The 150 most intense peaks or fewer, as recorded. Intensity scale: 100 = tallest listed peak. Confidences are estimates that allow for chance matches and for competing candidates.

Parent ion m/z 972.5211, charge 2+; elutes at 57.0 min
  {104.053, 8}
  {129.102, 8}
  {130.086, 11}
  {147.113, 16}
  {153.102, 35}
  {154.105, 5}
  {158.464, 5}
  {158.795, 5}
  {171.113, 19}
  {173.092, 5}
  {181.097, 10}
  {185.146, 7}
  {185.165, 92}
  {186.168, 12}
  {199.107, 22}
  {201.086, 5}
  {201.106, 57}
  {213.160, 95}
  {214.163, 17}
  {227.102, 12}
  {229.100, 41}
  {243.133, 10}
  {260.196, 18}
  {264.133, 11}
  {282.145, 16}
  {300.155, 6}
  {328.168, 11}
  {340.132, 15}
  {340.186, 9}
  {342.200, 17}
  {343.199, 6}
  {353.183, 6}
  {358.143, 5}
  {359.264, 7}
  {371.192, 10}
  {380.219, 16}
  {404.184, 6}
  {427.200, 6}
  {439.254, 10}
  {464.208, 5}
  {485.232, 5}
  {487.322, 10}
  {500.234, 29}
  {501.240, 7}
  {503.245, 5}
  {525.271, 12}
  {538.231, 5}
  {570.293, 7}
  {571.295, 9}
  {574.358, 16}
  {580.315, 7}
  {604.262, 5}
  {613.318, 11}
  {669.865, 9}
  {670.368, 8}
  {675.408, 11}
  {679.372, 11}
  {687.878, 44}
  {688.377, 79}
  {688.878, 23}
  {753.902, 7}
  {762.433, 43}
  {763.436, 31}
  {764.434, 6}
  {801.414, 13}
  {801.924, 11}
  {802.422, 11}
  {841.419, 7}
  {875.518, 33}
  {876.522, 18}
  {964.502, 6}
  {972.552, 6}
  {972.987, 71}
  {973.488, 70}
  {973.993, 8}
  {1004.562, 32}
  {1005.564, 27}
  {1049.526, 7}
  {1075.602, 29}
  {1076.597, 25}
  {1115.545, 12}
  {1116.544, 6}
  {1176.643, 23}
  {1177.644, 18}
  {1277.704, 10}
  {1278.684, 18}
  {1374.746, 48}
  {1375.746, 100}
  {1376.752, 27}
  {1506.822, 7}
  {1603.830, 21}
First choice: VLEPMPTTAEISTSGAVLK
Reliability: very strong, 99%
PTMs: none
Elemental formula: C85H146N20O29S
Calculated monoisotopic mass: 1943.0285 Da
Precursor error: -0.5 ppm
Bonds covered: 16 of 18
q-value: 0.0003
Source protein: Contactin-1 (Cntn1, Q63198)
Residues: 278-296
Labelled peaks: imm. M (104.053), y1-H2O (129.102), y1-NH3 (130.086), y1 (147.113), int(AV) (171.113), int(TA) (173.092), int(PT-H2O) (181.097), a2 (185.165), a2 iso1 (186.168), int(PT) (199.107), int(AE) (201.086), int(PM-CO) (201.106), b2 (213.160), b2 iso1 (214.163), int(EP) (227.102), int(PM) (229.100), int(LE) (243.133), y2 (260.196), int(PTT-H2O) (282.145), int(PTT) (300.155), int(EPM-H2O) (340.132), int(LEP) (340.186), b3 (342.200), int(EPM) (358.143), y3 (359.264), int(PTTA) (371.192), int(PMPT) (427.200), b4 (439.254), y5 (487.322), int(PTTAE) (500.234), int(PTTAE) iso1 (501.240), b5 (570.293), y6 (574.358), y12-NH3^2 (580.315), int(PTTAEI) (613.318), y7 (675.408), y14-NH3^2 (679.372), y14^2 (687.878), y8 (762.433), y8 iso1 (763.436), y8 iso2 (764.434), y9 (875.518), y9 iso1 (876.522), y10 (1004.562), y10 iso1 (1005.564), y11 (1075.602), y11 iso1 (1076.597), y12 (1176.643), y12 iso1 (1177.644), y13 (1277.704), y14 (1374.746)

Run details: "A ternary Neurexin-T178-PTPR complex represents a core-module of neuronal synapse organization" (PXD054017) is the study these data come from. Organisms in this study: Mus musculus and Rattus norvegicus. Enzyme: trypsin.